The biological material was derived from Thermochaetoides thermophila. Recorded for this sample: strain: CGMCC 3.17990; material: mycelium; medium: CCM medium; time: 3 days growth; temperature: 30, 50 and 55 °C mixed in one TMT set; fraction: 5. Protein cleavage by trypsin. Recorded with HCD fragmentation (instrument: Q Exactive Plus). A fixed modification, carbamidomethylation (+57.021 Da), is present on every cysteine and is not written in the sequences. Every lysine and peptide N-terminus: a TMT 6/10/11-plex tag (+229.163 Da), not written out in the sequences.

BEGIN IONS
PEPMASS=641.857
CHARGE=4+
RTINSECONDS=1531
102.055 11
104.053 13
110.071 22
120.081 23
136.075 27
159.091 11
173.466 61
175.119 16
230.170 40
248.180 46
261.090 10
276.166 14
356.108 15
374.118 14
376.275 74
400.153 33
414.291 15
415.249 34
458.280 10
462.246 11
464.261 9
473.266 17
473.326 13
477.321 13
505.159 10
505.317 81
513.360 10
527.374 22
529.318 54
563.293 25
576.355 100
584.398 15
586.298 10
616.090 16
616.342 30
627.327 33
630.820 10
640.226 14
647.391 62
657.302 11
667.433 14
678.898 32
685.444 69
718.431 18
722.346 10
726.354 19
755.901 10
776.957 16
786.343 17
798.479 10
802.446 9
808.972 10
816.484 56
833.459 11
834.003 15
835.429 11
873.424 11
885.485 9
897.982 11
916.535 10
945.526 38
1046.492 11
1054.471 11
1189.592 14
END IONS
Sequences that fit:
#1 DLALQDGGKPVLIEAM[Oxidation]TYR 0.99
PTMs: oxidation on M16 | Intensity explained: 19% | Backbone bonds with an ion: 9 of 18 | Protein match: 2-oxoisovalerate dehydrogenase subunit alpha (CTHT_0043530, G0S8V2) | Position in protein: 326-344
Assignments:
175.119	y1
657.302	y5
786.343	y6
897.982	y14^2
458.280	b2
529.318	b3
885.485	b6
678.898	b9^2
776.957	b11^2
722.346	y6-CH4SO
835.429	y7-CH4SO
102.055	immonium E
104.053	immonium M
136.075	immonium Y
230.170	cleaved tag